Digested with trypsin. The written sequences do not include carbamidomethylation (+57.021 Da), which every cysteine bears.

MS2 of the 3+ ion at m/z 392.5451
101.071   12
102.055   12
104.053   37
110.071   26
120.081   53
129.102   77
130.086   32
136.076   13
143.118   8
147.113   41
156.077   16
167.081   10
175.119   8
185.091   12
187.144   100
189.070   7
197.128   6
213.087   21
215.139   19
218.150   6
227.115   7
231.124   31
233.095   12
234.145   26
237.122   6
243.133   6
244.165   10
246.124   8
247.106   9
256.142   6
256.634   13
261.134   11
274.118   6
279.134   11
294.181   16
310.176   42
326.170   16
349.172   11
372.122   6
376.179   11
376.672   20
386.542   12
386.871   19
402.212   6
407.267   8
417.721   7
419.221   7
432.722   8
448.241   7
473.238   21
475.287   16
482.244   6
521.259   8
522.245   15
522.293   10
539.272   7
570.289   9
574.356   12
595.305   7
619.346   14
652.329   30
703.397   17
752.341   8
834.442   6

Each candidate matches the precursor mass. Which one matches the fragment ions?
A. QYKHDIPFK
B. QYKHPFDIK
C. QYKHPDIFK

C = QYKHPDIFK. The counts of b and y ions that match are 4 for A, 4 for B and 6 for C.

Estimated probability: 99%
Peak annotations: 101.07 a1; 110.07 Imm-H; 120.08 Imm-F; 129.10 y1-H2O; 130.09 y1-NH3; 136.08 Imm-Y; 147.11 y1; 274.12 b2-H2O; 294.18 y2; 310.18 y5^2; 326.17 internal-PDI; 376.18 b6-H2O^2; 376.67 b6-NH3^2; 386.54 precursor-H2O^3; 386.87 precursor-NH3^3; 402.21 b3-H2O; 407.27 y3; 432.72 b7-H2O^2; 473.24 internal-PDIF; 522.29 y4; 539.27 b4-H2O; 619.35 y5; 752.34 b6-NH3
Probably co-isolated: MGFVDSK/2 at m/z 392.19, with 189.07 b2; 234.15 y2; 349.17 y3; 448.24 y4; 595.31 y5; 652.33 y6